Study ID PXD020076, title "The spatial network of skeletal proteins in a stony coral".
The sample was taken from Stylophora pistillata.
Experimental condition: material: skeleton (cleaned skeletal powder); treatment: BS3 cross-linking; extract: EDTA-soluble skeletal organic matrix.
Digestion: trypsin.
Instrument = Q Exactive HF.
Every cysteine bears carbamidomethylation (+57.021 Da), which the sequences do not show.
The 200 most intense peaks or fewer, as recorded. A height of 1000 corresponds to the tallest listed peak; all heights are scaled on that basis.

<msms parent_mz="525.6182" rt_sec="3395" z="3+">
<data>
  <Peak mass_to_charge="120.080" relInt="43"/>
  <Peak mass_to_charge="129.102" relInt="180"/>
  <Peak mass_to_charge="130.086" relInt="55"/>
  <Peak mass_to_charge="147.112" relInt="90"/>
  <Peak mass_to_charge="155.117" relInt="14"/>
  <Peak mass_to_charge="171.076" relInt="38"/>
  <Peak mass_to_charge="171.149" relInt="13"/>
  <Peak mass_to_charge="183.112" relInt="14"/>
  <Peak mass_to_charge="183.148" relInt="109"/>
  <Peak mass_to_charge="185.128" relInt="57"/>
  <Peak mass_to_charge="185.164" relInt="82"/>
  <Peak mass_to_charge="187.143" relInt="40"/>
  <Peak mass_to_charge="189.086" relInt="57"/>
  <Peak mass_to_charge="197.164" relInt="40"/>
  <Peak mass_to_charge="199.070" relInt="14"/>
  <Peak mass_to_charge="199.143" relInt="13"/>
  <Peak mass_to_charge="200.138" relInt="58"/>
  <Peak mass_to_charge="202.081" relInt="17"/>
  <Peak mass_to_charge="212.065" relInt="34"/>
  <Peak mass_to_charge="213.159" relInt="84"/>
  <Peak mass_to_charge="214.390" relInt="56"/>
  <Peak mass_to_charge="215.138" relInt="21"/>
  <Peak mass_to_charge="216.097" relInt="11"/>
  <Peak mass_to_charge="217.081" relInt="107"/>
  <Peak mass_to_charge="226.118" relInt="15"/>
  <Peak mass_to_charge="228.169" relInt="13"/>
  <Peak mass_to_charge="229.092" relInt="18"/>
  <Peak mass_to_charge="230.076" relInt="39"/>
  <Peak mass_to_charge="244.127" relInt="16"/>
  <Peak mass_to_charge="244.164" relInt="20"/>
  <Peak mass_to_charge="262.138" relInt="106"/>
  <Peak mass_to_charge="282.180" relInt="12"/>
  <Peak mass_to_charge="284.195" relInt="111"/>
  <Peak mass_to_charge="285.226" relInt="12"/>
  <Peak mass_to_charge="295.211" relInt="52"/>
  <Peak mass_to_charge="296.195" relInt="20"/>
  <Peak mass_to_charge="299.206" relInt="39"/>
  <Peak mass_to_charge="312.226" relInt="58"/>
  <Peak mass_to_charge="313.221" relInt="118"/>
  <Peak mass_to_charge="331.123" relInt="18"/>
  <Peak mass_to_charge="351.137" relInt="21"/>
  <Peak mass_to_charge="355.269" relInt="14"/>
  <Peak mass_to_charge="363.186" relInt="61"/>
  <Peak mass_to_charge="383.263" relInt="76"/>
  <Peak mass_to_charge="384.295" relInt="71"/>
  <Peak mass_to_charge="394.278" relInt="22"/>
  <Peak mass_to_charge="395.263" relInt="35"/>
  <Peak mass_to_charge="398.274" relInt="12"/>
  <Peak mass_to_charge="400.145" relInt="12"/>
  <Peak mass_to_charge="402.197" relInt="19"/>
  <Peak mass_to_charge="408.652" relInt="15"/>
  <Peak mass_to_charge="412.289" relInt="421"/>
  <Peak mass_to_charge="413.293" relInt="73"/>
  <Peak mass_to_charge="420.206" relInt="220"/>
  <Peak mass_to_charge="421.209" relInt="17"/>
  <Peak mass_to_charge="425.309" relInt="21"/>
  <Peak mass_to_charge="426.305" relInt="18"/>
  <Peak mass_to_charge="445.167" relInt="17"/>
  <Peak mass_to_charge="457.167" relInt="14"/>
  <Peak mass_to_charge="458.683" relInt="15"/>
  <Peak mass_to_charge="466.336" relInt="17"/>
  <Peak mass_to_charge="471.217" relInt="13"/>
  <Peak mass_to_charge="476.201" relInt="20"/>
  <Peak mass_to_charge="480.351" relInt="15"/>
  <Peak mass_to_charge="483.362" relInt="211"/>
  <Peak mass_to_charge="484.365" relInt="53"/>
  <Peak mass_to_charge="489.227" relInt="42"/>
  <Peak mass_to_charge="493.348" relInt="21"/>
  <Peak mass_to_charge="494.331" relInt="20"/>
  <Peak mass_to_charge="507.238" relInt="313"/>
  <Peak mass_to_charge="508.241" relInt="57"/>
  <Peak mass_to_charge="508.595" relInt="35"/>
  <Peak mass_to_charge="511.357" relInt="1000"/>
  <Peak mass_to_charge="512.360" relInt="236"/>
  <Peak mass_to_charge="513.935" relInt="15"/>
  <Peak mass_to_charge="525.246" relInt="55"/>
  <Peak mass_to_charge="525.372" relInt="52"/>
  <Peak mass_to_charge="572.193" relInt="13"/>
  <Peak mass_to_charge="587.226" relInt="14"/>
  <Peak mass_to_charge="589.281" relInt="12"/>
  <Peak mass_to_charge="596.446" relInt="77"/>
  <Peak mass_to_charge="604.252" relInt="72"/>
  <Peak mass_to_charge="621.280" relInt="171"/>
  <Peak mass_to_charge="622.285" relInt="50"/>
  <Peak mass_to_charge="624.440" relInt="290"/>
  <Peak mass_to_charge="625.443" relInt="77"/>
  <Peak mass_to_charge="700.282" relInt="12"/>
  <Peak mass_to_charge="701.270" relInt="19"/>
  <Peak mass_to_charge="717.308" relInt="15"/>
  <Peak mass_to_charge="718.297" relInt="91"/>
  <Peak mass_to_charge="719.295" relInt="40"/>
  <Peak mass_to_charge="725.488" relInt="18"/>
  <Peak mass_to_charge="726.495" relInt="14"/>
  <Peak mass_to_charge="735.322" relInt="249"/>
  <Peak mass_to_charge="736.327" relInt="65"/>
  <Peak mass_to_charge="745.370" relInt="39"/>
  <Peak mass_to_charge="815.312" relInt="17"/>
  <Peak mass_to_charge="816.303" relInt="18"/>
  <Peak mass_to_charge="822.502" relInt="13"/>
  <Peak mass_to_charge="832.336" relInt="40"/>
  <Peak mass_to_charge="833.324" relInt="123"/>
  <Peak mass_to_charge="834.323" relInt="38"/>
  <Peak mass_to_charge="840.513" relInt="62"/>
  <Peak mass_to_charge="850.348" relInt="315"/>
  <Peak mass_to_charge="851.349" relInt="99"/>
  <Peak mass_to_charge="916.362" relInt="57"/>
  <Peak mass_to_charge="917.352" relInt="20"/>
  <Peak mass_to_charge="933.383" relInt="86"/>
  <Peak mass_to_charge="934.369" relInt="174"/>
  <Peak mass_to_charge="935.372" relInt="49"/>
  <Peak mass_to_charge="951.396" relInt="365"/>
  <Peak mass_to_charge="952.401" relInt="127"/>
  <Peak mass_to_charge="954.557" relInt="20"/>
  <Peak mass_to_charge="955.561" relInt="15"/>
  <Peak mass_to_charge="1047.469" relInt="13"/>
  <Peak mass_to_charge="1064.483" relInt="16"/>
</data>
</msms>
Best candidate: KALVVITDNNSGTDK 0.99
Elemental formula: C66H115N19O25
Theoretical neutral mass: 1573.8312 Da
Mass error: +1.0 ppm
Intensity explained: 88%
Cleavages seen: 13 of 14
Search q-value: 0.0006
From protein: Hemicentin-like protein (g11674, M1HHN9)
Species: Stylophora pistillata
Observed mass: 1573.833 Da
Labelled peaks:
129.102  y1-H2O
130.086  y1-NH3
147.112  y1
171.149  internal-VV-CO
183.112  b2-NH3
185.128  internal-AL
185.164  internal-LV-CO
187.143  internal-IT-CO
189.086  internal-TD-CO
199.070  internal-TD-H2O
199.143  internal-VV
200.138  b2
202.081  internal-NS
213.159  internal-LV
215.138  internal-IT
217.081  internal-TD
229.092  internal-NN
230.076  internal-DN
244.127  y2-H2O
262.138  y2
284.195  internal-ALV
285.226  a3
295.211  b3-H2O
296.195  b3-NH3
312.226  internal-LVV
313.221  b3
331.123  internal-TDN
363.186  y3
383.263  internal-ALVV
384.295  a4
394.278  b4-H2O
395.263  b4-NH3
402.197  y4-H2O
412.289  b4
413.293  b4 13C
420.206  y4
421.209  y4 13C
425.309  internal-LVVI
445.167  internal-TDNN
476.201  y9²⁺
483.362  a5
484.365  a5 13C
489.227  y5-H2O
493.348  b5-H2O
494.331  b5-NH3
507.238  y5
508.241  y5 13C
511.357  b5
512.360  b5 13C
596.446  a6
604.252  y6-NH3
621.280  y6
622.285  y6 13C
624.440  b6
625.443  b6 13C
717.308  y7-H2O
718.297  y7-NH3
719.295  y7-NH3 13C
725.488  b7
726.495  b7 13C
735.322  y7
736.327  y7 13C
822.502  b8-H2O
832.336  y8-H2O
833.324  y8-NH3
834.323  y8-NH3 13C
840.513  b8
850.348  y8
851.349  y8 13C
933.383  y9-H2O
934.369  y9-NH3
935.372  y9-NH3 13C
951.396  y9
952.401  y9 13C
954.557  b9
955.561  b9 13C
1064.483  y10